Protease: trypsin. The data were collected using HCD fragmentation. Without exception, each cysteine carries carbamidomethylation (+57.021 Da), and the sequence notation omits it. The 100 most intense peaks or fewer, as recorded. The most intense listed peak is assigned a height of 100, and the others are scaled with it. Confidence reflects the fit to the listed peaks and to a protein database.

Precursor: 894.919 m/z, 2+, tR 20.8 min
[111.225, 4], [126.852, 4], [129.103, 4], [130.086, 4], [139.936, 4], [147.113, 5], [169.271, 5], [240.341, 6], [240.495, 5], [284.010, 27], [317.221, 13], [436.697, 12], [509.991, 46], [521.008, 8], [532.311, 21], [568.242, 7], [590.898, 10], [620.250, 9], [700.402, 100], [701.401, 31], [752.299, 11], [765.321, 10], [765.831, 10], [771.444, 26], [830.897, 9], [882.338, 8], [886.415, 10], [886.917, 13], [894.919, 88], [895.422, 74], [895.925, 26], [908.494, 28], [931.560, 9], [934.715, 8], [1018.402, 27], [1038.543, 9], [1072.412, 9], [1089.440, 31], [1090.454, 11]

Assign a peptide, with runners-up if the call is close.
1. PSDNSHNEHAPASQGLK: high, 99%

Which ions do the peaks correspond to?
147.113	y1
317.221	y3
532.311	y5
700.402	y7
771.444	y8
908.494	y9
752.299	b7
1018.402	b9
1089.440	b10
765.321	b15++
129.103	y1-H2O
130.086	y1-NH3
620.250	b6-H2O
1072.412	b10-NH3
886.415	p-NH3++
894.919	p++
701.401	y7 iso1
886.917	p-NH3++ iso1
895.422	p++ iso1
895.925	p++ iso2

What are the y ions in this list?
y1, y3, y5, y7, y8 and y9.